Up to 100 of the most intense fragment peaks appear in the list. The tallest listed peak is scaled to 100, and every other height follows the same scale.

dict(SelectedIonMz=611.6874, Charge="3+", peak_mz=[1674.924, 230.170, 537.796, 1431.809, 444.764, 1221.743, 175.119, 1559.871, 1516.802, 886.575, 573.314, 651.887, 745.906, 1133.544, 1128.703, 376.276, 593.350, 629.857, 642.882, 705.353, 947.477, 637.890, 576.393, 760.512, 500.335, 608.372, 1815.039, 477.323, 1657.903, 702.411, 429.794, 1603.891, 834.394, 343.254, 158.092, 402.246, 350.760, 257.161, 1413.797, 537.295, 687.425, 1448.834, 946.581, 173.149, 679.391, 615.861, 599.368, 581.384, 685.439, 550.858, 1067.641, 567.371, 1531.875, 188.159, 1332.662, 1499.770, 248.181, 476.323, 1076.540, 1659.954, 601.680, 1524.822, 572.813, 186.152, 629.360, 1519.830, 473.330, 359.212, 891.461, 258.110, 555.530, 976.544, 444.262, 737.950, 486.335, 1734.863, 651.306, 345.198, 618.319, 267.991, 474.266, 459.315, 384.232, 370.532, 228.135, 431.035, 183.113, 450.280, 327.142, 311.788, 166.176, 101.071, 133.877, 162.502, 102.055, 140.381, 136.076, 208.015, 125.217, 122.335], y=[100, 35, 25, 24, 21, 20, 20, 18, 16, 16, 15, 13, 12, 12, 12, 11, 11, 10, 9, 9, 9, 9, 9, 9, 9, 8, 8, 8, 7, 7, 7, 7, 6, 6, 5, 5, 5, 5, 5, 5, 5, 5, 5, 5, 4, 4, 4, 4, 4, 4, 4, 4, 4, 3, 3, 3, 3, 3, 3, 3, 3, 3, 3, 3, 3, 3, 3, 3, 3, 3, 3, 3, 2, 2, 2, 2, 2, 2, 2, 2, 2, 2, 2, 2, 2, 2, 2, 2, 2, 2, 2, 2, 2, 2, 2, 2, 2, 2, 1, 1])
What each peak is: 175.119 y1+, 402.246 y3+, 618.319 y5+, 705.353 y6+, 834.394 y7+, 947.477 y8+, 1133.544 y10+, 745.906 y11++, 343.254 b1+, 350.760 b2++, 886.575 b4+, 500.335 b5++, 1128.703 b6+, 608.372 b7++, 651.887 b8++, 1431.809 b9+, 1559.871 b10+, 158.092 y1-NH3+, 257.161 y2-NH3+, 599.368 b7-H2O++, 642.882 b8-H2O++, 1413.797 b9-H2O+, 1531.875 a10+, 101.071 imm(Q), 102.055 imm(E), 230.170 tag ion
Putative IDs:
#1 (tmt)-LK(tmt)GELESSEQVR, probability 0.99
Chemical formula: C73[13C]8H139N19[15N]2O26; Error: -0.3 ppm; Share of listed intensity explained: 36%; Bond coverage: 10 of 11; Measured neutral mass: 1832.040 Da

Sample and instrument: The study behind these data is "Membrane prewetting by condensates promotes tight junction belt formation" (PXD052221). Sample organism: Canis lupus familiaris. Experimental condition: strain: MDCK-II. Proteins were cut into peptides with trypsin. Instrument for these spectra: Orbitrap Fusion Lumos.